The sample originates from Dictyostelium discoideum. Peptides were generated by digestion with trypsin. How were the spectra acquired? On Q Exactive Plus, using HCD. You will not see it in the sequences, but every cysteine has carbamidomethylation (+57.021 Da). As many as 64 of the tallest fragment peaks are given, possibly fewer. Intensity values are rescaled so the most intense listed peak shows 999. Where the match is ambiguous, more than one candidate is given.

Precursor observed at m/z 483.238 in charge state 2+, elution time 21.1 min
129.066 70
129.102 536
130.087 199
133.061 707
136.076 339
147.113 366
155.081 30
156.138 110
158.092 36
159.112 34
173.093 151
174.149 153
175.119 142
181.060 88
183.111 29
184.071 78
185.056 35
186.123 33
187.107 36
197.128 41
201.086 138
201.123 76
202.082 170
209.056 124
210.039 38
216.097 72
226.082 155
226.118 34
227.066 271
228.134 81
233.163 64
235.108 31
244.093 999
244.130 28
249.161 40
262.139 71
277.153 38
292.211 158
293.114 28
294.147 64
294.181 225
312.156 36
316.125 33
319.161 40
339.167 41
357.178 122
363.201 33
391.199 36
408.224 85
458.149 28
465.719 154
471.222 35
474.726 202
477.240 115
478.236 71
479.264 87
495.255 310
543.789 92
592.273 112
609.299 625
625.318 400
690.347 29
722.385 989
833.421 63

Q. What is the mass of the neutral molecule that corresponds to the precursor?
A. Using (m/z − 1.00728) × 2, the mass is 964.461 Da.

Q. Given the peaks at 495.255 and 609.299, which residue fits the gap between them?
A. Difference 114.044, in line with asparagine (N) (residue mass 114.043).

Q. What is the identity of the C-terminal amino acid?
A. Lysine [K].

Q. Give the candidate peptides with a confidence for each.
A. DQLNSNFK (confident, 99%)

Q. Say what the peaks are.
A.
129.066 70 ?
129.102 536 y1-H2O
130.087 199 y1-NH3
133.061 707 ?
136.076 339 ?
147.113 366 y1
155.081 30 ?
156.138 110 ?
158.092 36 ?
159.112 34 ?
173.093 151 ?
174.149 153 ?
175.119 142 ?
181.060 88 ?
183.111 29 ?
184.071 78 internal-NS-H2O
185.056 35 ?
186.123 33 ?
187.107 36 ?
197.128 41 ?
201.086 138 ?
201.123 76 ?
202.082 170 internal-NS
209.056 124 ?
210.039 38 ?
216.097 72 a2
226.082 155 b2-H2O
226.118 34 ?
227.066 271 b2-NH3
228.134 81 internal-LN
233.163 64 ?
235.108 31 ?
244.093 999 b2
244.130 28 ?
249.161 40 ?
262.139 71 ?
277.153 38 y2-NH3
292.211 158 ?
293.114 28 ?
294.147 64 ?
294.181 225 y2
312.156 36 ?
316.125 33 internal-NSN
319.161 40 ?
339.167 41 b3-H2O
357.178 122 b3
363.201 33 ?
391.199 36 y3-NH3
408.224 85 y3
458.149 28 ?
465.719 154 ?
471.222 35 b4
474.726 202 precursor-NH3²⁺
477.240 115 ?
478.236 71 ?
479.264 87 ?
495.255 310 y4
543.789 92 ?
592.273 112 y5-NH3
609.299 625 y5
625.318 400 ?
690.347 29 ?
722.385 989 y6
833.421 63 y7-NH3